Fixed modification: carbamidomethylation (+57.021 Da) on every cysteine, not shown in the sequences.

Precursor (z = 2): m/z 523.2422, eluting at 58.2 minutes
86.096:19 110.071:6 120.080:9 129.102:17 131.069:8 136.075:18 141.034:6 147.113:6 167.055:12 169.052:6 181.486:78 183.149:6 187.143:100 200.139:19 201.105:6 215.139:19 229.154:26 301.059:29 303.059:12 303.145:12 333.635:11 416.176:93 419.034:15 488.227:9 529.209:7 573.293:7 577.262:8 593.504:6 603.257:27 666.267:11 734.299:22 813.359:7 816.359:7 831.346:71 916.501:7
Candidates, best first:
- TIPMDGQHF (99%)
Modified residues: none; Elemental formula: C46H68N12O14S; Calculated monoisotopic mass: 1044.4699 Da; Precursor mass error: -0.0 ppm; Explained intensity: 56%; Cleavages seen: 5 of 8; From protein: Aldehyde dehydrogenase X, mitochondrial (ALDH1B1, P30837); Location: 160-168; Species: Homo sapiens; Residues whose order the peaks leave open: T1-I2, G6-Q7, H8-F9
Explained peaks:
86.096: L/I immonium
110.071: H immonium
120.080: F immonium
187.143: a2
215.139: b2
303.145: y2
416.176: y7^2+
488.227: y4
529.209: internal PMDGQ
603.257: y5
666.267: internal PMDGQH
734.299: y6
831.346: y7

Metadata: Source species: Homo sapiens. Sample details: strain: HEK293T; material: cells; genotype: overexpression of FLAG-tagged LARS; extract: anti-FLAG affinity purification, in-gel digest of LARS band. Enzymatic digestion was performed using trypsin. What were the spectra measured on? Orbitrap Eclipse.